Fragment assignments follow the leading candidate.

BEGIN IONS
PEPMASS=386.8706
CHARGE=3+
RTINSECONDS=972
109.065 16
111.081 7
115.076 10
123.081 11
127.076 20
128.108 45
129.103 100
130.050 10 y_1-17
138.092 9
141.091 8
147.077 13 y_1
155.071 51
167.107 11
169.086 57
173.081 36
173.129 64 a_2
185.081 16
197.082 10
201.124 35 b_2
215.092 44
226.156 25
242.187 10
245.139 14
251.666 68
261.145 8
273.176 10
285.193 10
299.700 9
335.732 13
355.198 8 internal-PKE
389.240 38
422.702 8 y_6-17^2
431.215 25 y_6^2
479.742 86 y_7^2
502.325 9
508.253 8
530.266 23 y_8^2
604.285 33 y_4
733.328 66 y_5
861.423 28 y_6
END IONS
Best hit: VTPKEWRDQ [very strong]
PTMs: none; Elemental formula: C51H79N15O16; Calculated mass: 1157.5829 Da; From protein: Cytochrome c oxidase subunit 7B, mitochondrial (Cox7b, P56393); Position in protein: 72-80; Organism: Mus musculus; Precursor neutral mass: 1157.590 Da

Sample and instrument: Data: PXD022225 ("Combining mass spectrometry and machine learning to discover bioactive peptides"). Species: Mus musculus. Heat-stabilized tissue extracted with 0.5% acetic acid or 6 M urea, 10 kDa MWCO filtration, C8 StageTips, no reduction/alkylation; nano-LC C18 160 min gradient on Q Exactive/QE HF, top6 HCD DDA. Note that the peptides were measured with no protease digestion. Fragmentation = HCD.